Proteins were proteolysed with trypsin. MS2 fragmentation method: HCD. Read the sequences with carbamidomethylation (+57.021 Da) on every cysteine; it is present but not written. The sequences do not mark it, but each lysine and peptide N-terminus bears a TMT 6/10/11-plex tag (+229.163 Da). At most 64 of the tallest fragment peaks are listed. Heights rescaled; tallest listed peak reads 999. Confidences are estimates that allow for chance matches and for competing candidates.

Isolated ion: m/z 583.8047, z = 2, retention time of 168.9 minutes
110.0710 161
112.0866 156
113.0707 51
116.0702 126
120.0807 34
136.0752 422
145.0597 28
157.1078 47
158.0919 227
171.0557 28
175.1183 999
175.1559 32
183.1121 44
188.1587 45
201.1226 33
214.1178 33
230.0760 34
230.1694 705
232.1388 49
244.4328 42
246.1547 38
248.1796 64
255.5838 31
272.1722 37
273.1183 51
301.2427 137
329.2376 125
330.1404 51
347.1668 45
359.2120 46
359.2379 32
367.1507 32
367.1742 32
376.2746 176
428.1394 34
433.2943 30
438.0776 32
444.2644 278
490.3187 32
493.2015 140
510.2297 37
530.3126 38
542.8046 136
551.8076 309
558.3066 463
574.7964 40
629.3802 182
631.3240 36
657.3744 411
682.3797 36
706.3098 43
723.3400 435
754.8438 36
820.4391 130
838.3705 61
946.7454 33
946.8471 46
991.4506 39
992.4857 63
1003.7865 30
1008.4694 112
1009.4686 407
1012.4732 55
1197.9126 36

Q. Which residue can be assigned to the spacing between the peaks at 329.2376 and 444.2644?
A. The step is 115.0268; aspartate (D) has residue mass 115.0269 and matches it.

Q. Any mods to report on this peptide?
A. No, none.

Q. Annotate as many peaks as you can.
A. {"112.0866": "Imm-R-NH3", "136.0752": "Imm-Y", "157.1078": "y1-H2O", "158.0919": "y1-NH3", "175.1183": "y1", "214.1178": "int NV", "230.0760": "int DN", "230.1694": "whole tag", "273.1183": "y2-NH3", "301.2427": "a1", "329.2376": "b1", "330.1404": "y3-NH3", "347.1668": "y3", "444.2644": "b2", "493.2015": "y4-NH3", "510.2297": "y4", "530.3126": "a3", "558.3066": "b3", "574.7964": "p-H2O++", "629.3802": "a4", "657.3744": "b4", "706.3098": "y6-NH3", "723.3400": "y6", "820.4391": "b5", "838.3705": "y7", "992.4857": "b7"}

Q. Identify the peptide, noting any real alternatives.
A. VDNVYGDR
P(correct): 0.99

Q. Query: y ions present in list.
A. y1, y3, y4, y6 and y7.

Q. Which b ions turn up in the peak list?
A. b1, b2, b3, b4, b5 and b7.